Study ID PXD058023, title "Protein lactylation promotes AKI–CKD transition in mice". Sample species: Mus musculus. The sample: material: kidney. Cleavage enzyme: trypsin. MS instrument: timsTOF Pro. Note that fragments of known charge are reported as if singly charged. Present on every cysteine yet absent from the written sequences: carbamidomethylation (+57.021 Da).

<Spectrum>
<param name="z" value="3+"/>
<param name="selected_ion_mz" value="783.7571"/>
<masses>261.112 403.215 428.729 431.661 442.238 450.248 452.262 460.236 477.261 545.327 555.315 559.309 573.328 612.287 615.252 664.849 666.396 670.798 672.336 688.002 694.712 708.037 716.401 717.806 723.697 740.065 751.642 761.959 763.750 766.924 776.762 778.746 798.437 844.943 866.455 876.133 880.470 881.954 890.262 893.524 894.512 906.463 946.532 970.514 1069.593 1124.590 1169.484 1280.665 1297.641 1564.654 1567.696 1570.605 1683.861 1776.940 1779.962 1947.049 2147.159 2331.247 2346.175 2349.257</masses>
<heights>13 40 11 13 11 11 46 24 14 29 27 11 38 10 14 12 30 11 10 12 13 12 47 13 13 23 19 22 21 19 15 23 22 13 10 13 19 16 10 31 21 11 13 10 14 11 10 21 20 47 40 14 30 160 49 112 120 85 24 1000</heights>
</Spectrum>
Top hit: TTK(lac)GLPQTAVCNLNITLPAHK
Assignment confidence: 0.60
Lower-ranked matches: other 0.40
Observed mass: 2348.249 Da
Labelled peaks:
- prec, 2349.257
- y16, 1776.940
- y19, 2147.159
- y18, 1947.049
- y4, 452.262
- b3, 403.215
- b5, 573.328
- y8, 893.524
- y6, 666.396
- b15, 1683.861
- a5, 545.327
- b5-H2O, 555.315
- b4, 460.236
- b7, 798.437
- y11, 1280.665
- y16-NH3²⁺, 880.470
- b10, 1069.593
- b4-H2O, 442.238
- b8²⁺, 450.248
- y20²⁺, 1124.590
- b12²⁺, 672.336
- b9, 970.514